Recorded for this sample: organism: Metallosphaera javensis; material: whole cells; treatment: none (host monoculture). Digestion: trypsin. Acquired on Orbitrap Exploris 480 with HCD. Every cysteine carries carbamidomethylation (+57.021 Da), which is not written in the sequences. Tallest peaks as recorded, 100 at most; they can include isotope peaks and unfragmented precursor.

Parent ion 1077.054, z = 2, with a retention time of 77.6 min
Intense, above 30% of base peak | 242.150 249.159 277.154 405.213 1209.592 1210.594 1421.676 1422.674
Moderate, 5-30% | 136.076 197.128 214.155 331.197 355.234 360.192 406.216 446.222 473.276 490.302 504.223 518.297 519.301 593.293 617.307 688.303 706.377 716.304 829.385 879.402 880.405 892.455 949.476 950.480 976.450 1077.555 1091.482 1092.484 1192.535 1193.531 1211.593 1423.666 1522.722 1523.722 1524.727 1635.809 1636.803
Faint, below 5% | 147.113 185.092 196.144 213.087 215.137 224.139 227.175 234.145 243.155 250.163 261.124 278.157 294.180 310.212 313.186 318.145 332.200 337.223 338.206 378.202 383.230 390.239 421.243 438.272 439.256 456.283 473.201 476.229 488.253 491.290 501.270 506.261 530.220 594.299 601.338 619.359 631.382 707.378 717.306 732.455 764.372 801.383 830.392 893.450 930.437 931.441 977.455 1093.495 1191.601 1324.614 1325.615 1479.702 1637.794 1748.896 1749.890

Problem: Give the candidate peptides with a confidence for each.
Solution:
1) YIQILTPDPYGWLFDPSK [almost certain]

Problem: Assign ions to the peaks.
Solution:
| m/z | ion |
|---|---|
| 405.213 | b3 |
| 1209.592 | y10 |
| 1421.676 | y12 |
| 1422.674 | y12 isotope |
| 249.159 | a2 |
| 1210.594 | y10 isotope |
| 242.150 | int IQ |
| 277.154 | b2 |
| 331.197 | y3 |
| 136.076 | imm. Y |
| 518.297 | b4 |
| 1522.722 | y13 |
| 1523.722 | y13 isotope |
| 214.155 | int IQ-CO |
| 406.216 | b3 isotope |
| 706.377 | y6 |
| 355.234 | int IQI |
| 1635.809 | y14 |
| 949.476 | y8 |
| 1636.803 | y14 isotope |
| 1423.666 | y12 2nd isotope |
| 593.293 | y5 |
| 1211.593 | y10 2nd isotope |
| 716.304 | int PDPYGW |
| 446.222 | y4 |
| 490.302 | a4 |
| 1524.727 | y13 2nd isotope |
| 892.455 | y7 |
| 617.307 | int PYGWL |
| 519.301 | b4 isotope |
| 504.223 | int PYGW |
| 950.480 | y8 isotope |
| 707.378 | y6 isotope |
| 250.163 | a2 isotope |
| 1325.615 | y11 isotope |
| 1637.794 | y14 2nd isotope |
| 227.175 | int IL |
| 764.372 | int PYGWLF |
| 1749.890 | y15 isotope |
| 278.157 | b2 isotope |
| 234.145 | y2 |
| 1324.614 | y11 |
| 332.200 | y3 isotope |
| 147.113 | y1 |
| 1748.896 | y15 |
| 631.382 | b5 |
| 213.087 | int PD |
| 473.201 | int PDPY |
| 456.283 | int QILT |
| 318.145 | int PYG |
| 243.155 | int IQ isotope |
| 594.299 | y5 isotope |
| 261.124 | int PY |
| 717.306 | int PDPYGW isotope |
| 313.186 | y3-H2O |
| 185.092 | int PS |
| 501.270 | b4-NH3 |

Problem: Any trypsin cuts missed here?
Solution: None were missed.